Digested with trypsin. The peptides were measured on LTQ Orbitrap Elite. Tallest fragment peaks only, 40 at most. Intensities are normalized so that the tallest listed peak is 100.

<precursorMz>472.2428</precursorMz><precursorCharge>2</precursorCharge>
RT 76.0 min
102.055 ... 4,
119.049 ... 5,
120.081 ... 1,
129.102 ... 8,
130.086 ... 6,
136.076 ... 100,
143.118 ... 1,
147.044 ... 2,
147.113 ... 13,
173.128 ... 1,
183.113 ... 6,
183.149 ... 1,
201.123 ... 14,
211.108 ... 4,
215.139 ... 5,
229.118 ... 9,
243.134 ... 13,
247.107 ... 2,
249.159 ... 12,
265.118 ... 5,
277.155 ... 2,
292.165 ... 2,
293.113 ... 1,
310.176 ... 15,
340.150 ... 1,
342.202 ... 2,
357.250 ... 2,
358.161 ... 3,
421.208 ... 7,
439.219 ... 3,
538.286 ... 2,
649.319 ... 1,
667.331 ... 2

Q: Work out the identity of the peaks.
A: Y immonium 136.08; y2 310.18; EV-CO internal 201.12; y1 147.11; LE internal 243.13; a2 249.16; EV internal 229.12; y1-H2O 129.10; y3-H2O 421.21; y1-NH3 130.09; LE-CO internal 215.14; EY-CO internal 265.12; EV-H2O internal 211.11; E immonium 102.06; EVE internal 358.16; y3 439.22; y4 538.29; LEV internal 342.20; b2 277.16; y2-H2O 292.17; y5 667.33; y5-H2O 649.32; EY internal 293.11; EVE-H2O internal 340.15

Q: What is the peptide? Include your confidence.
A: YLEVEYK - 99%